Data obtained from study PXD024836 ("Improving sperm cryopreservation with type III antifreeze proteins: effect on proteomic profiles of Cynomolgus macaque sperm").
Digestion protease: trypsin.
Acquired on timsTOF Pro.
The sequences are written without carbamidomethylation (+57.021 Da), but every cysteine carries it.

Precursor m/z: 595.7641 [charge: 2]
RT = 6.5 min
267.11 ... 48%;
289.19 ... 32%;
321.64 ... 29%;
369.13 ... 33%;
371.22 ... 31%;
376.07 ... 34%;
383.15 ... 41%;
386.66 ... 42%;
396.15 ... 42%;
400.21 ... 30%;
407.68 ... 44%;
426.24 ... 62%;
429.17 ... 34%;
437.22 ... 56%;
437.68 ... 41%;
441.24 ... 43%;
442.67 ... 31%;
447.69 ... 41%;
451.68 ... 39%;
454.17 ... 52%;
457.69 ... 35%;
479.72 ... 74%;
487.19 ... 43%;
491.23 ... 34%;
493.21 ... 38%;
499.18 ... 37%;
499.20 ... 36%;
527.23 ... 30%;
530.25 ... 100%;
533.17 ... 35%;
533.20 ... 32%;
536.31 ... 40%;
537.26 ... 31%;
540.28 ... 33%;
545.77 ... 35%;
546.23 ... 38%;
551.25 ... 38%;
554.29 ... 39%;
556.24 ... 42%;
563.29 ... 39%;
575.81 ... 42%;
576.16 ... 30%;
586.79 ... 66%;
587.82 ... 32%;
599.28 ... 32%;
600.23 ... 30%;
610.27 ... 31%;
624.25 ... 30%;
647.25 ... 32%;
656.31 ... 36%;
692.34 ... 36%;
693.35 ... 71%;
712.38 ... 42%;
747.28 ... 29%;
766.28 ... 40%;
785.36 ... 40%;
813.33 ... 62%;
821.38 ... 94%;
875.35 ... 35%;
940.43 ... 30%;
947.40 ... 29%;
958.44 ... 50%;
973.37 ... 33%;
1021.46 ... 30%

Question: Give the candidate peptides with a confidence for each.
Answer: MTHEEHHAAK
Confidence: 0.99

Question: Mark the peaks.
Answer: 530.25 = y9 2+, 821.38 = y7, 479.72 = y8 2+, 426.24 = y4, 958.44 = y8, 487.19 = b8 2+, 383.15 = b6 2+, 451.68 = b7 2+, 563.29 = y5, 692.34 = y6, 499.20 = b4, 973.37 = b8, 289.19 = y3, 442.67 = b7-H2O 2+, 940.43 = y8-H2O, 747.28 = b6-H2O

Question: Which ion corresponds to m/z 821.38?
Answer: The peak at m/z 821.38 comes from y7, that is, the last 7 residues (EEHHAAK), charge 1+.

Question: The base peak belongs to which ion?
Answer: The peak at m/z 530.25 is assigned to y9 2+, which represents the last 9 residues (THEEHHAAK), charge 2+.

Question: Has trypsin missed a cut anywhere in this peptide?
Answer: It has none.